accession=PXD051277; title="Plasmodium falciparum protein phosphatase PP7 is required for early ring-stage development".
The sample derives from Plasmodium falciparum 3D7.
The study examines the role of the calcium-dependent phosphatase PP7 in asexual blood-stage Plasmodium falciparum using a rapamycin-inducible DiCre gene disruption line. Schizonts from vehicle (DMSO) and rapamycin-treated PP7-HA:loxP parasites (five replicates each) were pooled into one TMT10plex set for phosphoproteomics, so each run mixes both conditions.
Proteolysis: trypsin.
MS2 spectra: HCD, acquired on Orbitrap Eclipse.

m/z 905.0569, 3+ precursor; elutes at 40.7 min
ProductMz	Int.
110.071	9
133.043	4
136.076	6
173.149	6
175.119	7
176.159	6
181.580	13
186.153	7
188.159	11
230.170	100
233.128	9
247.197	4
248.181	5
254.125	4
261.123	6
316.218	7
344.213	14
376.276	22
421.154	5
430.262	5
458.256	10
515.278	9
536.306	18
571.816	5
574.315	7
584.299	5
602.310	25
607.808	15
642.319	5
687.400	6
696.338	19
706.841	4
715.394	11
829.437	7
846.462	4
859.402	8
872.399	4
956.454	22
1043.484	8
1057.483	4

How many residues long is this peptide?
It has 18 residues.

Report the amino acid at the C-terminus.
Lysine, written K.

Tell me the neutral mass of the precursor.
It comes to 2712.149 Da, via (m/z − 1.00728) × 3.

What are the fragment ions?
376.276 y1
536.306 y2
696.338 y3
859.402 y4
956.454 y5
1043.484 y6
344.213 b1
458.256 b2
515.278 b3
602.310 b4
715.394 b5
829.437 b6
607.808 b9++
584.299 b4-H2O
642.319 b10-H3PO4++
706.841 b11-H3PO4++
316.218 a1
430.262 a2
574.315 a4
687.400 a5
872.399 parent-H3PO4+++
233.128 internal PY-CO
261.123 internal PY
421.154 internal PYC[Carbamidomethyl]
133.043 immonium C(cam)
136.076 immonium Y
230.170 whole tag

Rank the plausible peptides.
[TMT6plex]-NNGSINRNDS[Phospho]EC[Carbamidomethyl]SPYC[Carbamidomethyl]C[Carbamidomethyl]K[TMT6plex]
Confidence in the match: 0.95

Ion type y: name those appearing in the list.
y1, y2, y3, y4, y5 and y6.

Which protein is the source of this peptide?
Diphthamide biosynthesis protein 2, putative (PF3D7_1429500, Q8ILG9), residues 63 to 80.